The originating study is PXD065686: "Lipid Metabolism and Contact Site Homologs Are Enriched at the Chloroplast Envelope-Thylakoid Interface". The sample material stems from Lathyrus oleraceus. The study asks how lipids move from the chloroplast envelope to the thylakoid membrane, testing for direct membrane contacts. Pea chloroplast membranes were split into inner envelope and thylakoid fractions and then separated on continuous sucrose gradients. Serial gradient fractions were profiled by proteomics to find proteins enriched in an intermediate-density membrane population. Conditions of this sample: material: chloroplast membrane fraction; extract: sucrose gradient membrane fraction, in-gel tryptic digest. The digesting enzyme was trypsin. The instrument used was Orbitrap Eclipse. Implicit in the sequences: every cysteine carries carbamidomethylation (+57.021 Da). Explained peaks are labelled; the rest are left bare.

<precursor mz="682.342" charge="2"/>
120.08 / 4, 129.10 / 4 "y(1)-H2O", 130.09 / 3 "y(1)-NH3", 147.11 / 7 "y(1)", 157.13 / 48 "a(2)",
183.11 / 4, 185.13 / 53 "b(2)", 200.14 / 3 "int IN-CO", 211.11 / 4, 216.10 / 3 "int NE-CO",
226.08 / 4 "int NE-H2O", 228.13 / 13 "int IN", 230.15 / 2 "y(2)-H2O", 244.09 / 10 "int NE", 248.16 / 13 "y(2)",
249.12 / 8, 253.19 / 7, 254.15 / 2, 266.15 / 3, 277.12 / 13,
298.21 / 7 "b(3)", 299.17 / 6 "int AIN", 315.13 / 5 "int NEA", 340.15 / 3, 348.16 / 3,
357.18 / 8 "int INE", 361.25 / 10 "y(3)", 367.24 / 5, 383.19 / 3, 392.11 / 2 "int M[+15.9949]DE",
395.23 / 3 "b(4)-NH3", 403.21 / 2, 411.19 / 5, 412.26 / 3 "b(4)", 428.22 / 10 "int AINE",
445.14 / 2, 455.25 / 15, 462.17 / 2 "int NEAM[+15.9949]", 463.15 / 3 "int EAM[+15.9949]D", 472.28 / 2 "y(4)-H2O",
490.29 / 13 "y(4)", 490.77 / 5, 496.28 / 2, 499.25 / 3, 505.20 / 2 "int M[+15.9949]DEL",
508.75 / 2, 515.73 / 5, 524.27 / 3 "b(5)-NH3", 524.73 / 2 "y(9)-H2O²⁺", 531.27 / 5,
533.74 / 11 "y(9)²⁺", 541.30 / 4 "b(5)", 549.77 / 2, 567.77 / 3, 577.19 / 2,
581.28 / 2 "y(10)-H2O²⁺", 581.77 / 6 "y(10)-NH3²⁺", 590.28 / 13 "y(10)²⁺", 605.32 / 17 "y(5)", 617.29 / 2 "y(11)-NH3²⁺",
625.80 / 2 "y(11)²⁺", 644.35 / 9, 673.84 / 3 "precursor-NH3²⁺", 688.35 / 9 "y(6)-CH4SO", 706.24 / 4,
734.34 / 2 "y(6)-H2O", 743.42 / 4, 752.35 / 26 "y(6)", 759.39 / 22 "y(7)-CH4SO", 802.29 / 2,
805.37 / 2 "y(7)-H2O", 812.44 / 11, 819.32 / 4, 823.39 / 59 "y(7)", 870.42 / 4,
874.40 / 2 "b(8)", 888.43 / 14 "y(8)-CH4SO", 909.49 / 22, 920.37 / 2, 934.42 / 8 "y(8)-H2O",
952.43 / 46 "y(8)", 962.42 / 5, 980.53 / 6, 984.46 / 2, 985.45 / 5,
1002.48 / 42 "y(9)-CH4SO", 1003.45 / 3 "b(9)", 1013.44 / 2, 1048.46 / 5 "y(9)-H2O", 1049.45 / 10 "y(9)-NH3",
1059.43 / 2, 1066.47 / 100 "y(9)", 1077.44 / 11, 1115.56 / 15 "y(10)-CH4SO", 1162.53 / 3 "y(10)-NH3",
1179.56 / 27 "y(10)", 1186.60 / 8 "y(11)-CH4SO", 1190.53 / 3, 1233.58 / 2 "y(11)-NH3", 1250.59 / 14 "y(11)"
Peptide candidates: {"IAINEAM[+15.9949]DELTK": 0.99}
Modified residues: oxidation on M7
Molecular formula: C57H98N14O22S
Theoretical neutral mass: 1362.6701 Da
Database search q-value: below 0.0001
Measured neutral mass: 1362.669 Da